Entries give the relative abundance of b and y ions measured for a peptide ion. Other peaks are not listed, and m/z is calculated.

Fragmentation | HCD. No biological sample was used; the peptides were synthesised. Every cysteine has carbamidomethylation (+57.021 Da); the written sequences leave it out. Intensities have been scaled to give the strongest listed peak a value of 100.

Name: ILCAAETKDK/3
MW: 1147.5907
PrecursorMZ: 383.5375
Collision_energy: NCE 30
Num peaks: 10
147.113 81 y1
227.175 19 b2
262.140 18 y2
461.719 100 y8 2+
491.282 45 y4
518.261 38 y9 2+
620.325 28 y5
691.362 97 y6
762.399 99 y7
922.430 24 y8

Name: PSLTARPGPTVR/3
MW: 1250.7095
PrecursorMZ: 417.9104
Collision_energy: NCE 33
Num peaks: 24
175.119 10 y1
185.092 6 b2
236.648 1 y4 2+
274.187 1 y2
298.176 1 b3
313.685 2 y6 2+
362.211 1 b7 2+
375.235 1 y3
390.722 1 b8 2+
391.735 1 y7 2+
399.224 1 b4
427.254 4 y8 2+
472.288 1 y4
477.778 17 y9 2+
489.772 1 b10 2+
529.309 5 y5
534.320 31 y10 2+
539.306 1 b11 2+
577.836 100 y11 2+
626.362 17 y6
780.436 1 b8
853.500 1 y8
877.489 1 b9
954.548 1 y9

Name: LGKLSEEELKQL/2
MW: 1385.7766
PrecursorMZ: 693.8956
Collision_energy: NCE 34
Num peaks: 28
132.102 9 y1
171.113 9 b2
260.160 47 y2
299.208 50 b3
379.208 1 b7 2+
380.216 1 y6 2+
388.255 51 y3
412.292 100 b4
443.729 2 b8 2+
499.324 13 b5
500.271 2 b9 2+
501.340 12 y4
564.319 2 b10 2+
608.843 6 y10 2+
628.348 31 b11 2+
630.382 5 y5
637.354 13 y11 2+
757.409 14 b7
759.425 6 y6
886.452 39 b8
888.467 4 y7
975.499 21 y8
999.536 33 b9
1088.583 12 y9
1127.631 15 b10
1216.678 1 y10
1255.689 1 b11
1273.700 2 y11

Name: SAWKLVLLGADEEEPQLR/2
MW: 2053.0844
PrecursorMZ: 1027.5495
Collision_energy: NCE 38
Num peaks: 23
159.076 6 b2
175.119 28 y1
288.203 6 y2
345.156 32 b3
473.251 14 b4
513.314 100 y4
586.335 58 b5
642.353 28 b12 2+
642.357 28 y5
685.403 25 b6
771.396 17 b14 2+
771.400 17 y6
798.487 9 b7
855.475 2 y15 2+
900.442 59 y7
911.571 2 b8
1015.469 13 y8
1086.506 17 y9
1143.528 90 y10
1256.612 53 y11
1369.696 54 y12
1468.764 37 y13
1581.848 15 y14

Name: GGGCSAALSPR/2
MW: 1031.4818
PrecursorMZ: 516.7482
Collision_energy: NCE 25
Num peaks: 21
115.050 2 b2
172.072 4 b3
175.119 1 y1
272.166 37 y5 2+
272.172 37 y2
332.102 29 b4
359.204 97 y3
419.134 12 b5
431.216 28 y8 2+
459.727 10 y9 2+
472.288 56 y4
488.237 4 y10 2+
490.171 16 b6
543.325 95 y5
561.209 15 b7
614.362 63 y6
674.293 22 b8
701.394 100 y7
761.325 9 b9
861.425 5 y8
918.446 3 y9

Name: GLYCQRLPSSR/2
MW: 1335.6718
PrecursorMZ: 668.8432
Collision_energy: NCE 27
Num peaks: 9
175.119 77 y1
422.243 17 y7 2+
446.229 100 b7 2+
446.236 100 y4
502.259 14 y8 2+
559.320 60 y5
778.366 20 b6
891.451 61 b7
1162.567 41 b10

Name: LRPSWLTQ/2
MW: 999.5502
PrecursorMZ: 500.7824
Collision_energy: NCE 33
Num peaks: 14
147.076 100 y1
248.124 67 y2
270.192 32 b2
320.682 3 b5 2+
361.208 1 y3
367.245 1 b3
377.224 2 b6 2+
427.748 7 b7 2+
454.277 11 b4
640.357 65 b5
731.372 1 y6
753.441 47 b6
854.488 14 b7
887.473 1 y7

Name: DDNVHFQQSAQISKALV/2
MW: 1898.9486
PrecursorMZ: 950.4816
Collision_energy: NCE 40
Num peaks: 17
118.086 1 y1
231.061 30 b2
231.170 8 y2
345.104 60 b3
430.302 12 y4
444.173 23 b4
492.712 5 b8 2+
517.334 5 y5
571.747 2 b10 2+
581.231 100 b5
728.300 54 b6
835.400 2 b15 2+
856.358 42 b7
984.417 23 b8
1071.449 12 b9
1142.486 14 b10
1270.545 18 b11

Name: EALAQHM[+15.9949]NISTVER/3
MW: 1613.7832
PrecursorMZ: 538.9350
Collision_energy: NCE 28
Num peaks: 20
175.119 14 y1
201.087 12 b2
296.158 25 y5 2+
304.162 4 y2
314.171 2 b3
385.208 14 b4
403.230 10 y3
504.278 29 y4
512.748 2 b9 2+
551.769 21 y9 2+
591.310 100 y5
606.788 14 b11 2+
615.798 8 y10 2+
651.317 42 y11 2+
704.394 5 y6
707.859 33 y12 2+
743.378 6 y13 2+
818.437 3 y7
911.404 2 b8
965.472 3 y8